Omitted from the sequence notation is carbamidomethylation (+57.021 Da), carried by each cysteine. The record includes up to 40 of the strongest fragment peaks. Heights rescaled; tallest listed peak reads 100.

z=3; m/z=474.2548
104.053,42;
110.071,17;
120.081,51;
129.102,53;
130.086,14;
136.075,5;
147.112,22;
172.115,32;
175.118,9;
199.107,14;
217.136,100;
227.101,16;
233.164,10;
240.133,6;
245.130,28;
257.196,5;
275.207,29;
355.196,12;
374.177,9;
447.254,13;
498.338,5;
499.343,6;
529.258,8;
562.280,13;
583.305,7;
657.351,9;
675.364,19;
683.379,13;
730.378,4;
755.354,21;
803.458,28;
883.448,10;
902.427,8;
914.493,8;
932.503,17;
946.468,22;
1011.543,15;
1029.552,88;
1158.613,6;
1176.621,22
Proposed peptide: MLFPEKLDGDKK 99%
Modifications: none; Elemental formula: C64H105N15O19S; Calculated mass: 1419.7432 Da; Error: -0.4 ppm; Matched intensity: 77%; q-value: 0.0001; Protein: Unconventional myosin-If (MYO1F, O00160); Taxon: Homo sapiens; Stretches of unproven order: M1-L2, G9-D10
Matched peaks:
104.05	imm M
120.08	imm F
129.10	y1-18
130.09	y1-17
147.11	y1
199.11	internal PE-28
217.14	a2
227.10	internal PE
245.13	b2
257.20	y2-18
275.21	y2
355.20	internal PEK
447.25	y4
562.28	y5
583.31	internal PEKLD
657.35	y6-18
675.36	y6
803.46	y7
914.49	y8-18
932.50	y8
1011.54	y9-18
1029.55	y9
1158.61	y10-18
1176.62	y10

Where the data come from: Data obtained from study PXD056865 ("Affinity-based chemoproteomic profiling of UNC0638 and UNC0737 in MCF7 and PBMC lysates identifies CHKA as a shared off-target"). The specimen is from Homo sapiens. Conditions of this sample: strain: peripheral blood mononuclear cells; material: whole cell lysate; extract: affinity pull-down on immobilised UNC0965 (biotinylated UNC0638). The sample was digested using trypsin. Spectrometer: Q Exactive. Fragments with a clear isotope pattern were recalculated as singly charged ions.